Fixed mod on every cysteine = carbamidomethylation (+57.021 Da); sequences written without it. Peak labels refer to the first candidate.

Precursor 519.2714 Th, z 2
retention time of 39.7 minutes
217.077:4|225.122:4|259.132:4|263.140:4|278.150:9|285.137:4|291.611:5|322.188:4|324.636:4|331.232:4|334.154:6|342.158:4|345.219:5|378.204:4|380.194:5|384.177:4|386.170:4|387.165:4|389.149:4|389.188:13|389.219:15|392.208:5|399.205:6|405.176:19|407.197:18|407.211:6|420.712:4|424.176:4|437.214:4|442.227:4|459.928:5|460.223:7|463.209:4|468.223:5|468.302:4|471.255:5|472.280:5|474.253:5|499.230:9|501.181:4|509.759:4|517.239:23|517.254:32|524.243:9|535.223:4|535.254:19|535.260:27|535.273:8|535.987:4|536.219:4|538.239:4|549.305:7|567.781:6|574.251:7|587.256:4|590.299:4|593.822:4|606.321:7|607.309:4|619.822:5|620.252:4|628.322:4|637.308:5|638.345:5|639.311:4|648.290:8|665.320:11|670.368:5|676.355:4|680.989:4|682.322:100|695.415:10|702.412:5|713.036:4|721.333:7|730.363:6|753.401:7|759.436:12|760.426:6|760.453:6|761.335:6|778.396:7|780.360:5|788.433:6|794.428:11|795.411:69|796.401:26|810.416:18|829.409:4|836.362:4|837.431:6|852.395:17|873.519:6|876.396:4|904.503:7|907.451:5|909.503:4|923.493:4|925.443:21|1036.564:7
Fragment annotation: 682.322 y5, 795.411 y6, 517.239 y4-H2O, 405.176 internal FQE, 535.254 y4, 407.197 y3, 389.219 internal LFQ, 389.188 y3-H2O, 278.150 y2, 387.165 internal FQE-H2O, 389.149 internal QEM, 225.122 b2-H2O, 536.219 internal FQEM
Rank 1: EILFQEMK (confidence 0.98)
Modified residues: none
Theoretical neutral mass: 1036.5263 Da
Error: +1.9 ppm
Bond coverage: 5 of 7
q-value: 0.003
Protein match: Proline-specific endopeptidase (D1632_13865, A0A3M7LB47)
Location: 86-93
Further peaks fit a co-eluting peptide: IDGFGSMALK [z=2] - 331.232 y3, 549.305 y5, 753.401 y7, 810.416 y8, 925.443 y9

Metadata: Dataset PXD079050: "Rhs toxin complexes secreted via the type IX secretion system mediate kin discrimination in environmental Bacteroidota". Sample source (organism): Chryseobacterium nematophagum. Digested with trypsin. Mass spectrometer: timsTOF HT.